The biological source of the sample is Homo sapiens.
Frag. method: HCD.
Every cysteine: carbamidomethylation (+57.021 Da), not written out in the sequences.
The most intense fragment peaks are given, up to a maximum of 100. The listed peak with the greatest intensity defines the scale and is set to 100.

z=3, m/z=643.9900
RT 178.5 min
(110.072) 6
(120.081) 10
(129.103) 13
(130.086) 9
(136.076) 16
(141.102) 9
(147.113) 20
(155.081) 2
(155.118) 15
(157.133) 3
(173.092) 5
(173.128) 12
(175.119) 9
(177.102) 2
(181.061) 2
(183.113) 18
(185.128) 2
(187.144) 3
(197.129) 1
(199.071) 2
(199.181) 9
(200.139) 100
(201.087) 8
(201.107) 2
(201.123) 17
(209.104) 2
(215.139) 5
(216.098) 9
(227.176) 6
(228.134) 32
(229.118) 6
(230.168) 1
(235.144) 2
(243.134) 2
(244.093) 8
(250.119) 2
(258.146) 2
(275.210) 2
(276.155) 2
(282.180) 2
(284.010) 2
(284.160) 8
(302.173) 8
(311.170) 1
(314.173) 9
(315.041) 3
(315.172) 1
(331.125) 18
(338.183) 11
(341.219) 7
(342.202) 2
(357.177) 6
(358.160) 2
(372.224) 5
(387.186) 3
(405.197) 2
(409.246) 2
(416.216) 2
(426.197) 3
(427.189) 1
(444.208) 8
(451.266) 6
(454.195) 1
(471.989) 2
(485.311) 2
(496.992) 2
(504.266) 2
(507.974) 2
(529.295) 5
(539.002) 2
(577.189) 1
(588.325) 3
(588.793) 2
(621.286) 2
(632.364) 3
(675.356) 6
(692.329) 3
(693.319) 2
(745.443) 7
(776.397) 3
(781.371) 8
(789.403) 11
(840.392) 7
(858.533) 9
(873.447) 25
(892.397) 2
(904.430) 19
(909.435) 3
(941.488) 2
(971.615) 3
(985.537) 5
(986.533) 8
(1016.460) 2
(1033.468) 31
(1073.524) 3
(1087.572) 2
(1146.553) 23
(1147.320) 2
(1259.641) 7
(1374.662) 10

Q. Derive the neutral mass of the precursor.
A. 1928.948 Da. Working: subtract the proton mass 1.00728 from the m/z, then multiply by 3.

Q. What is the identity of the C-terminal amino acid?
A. Arginine, symbol R.

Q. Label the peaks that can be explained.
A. imm. H = 110.072; imm. Y = 136.076; int LS-28 = 173.128; y1 = 175.119; int LS-18 = 183.113; int IL-28 = 199.181; a2 = 200.139; int LS = 201.123; int LE-28 = 215.139; int SQ = 216.098; int IL = 227.176; b2 = 228.134; int DL = 229.118; int LE = 243.134; int QD = 244.093; int SQD = 331.125; y2 = 338.183; b3 = 341.219; int DLL = 342.202; int QDL = 357.177; int LED = 358.160; y7-17^2+ = 444.208; y3 = 451.266; y4 = 588.325; y5 = 675.356; y6 = 789.403; y7 = 904.430; y8 = 1033.468; y9 = 1146.553; y10 = 1259.641; y11 = 1374.662

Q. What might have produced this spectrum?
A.
- NILSQDLLEDNSHLYR - 90%

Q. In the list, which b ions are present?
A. b2 and b3.

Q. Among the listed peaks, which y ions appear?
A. y1, y2, y3, y4, y5, y6, y7, y8, y9, y10 and y11.

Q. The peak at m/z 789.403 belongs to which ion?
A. The ion y6 gives the peak at m/z 789.403; it corresponds to the last 6 residues (NSHLYR), charge 1+.